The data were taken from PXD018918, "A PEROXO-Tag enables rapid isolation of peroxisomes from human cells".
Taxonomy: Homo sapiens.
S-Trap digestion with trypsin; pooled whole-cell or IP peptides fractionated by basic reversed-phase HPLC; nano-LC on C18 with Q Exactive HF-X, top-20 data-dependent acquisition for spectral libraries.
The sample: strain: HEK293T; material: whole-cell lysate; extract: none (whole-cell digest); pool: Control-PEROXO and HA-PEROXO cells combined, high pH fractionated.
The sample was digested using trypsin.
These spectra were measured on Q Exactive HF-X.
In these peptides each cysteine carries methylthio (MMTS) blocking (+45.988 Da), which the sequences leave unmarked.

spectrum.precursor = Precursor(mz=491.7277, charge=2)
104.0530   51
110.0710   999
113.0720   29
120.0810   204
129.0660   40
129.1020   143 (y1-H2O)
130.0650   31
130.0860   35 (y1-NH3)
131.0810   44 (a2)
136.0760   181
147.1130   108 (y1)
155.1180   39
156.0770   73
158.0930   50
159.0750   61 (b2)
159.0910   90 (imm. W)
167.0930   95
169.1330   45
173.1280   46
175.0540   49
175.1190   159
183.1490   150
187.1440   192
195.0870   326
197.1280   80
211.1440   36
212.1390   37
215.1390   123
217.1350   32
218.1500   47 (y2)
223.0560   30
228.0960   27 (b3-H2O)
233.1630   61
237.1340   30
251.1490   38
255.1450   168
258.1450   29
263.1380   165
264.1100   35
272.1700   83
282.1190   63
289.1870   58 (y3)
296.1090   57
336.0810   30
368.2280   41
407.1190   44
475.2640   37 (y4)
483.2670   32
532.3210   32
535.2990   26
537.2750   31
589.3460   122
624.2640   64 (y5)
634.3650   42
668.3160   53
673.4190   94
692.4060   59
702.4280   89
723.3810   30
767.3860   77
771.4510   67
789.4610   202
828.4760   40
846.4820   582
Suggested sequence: TGSICWAAK 90%
Elemental formula: C42H67N11O12S2
Mass error: -0.4 ppm
Matched intensity: 11%
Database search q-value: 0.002
Protein: Dolichyl-diphosphooligosaccharide--protein glycosyltransferase subunit STT3A (STT3A, P46977)
Taxon: Homo sapiens
Neutral mass: 981.441 Da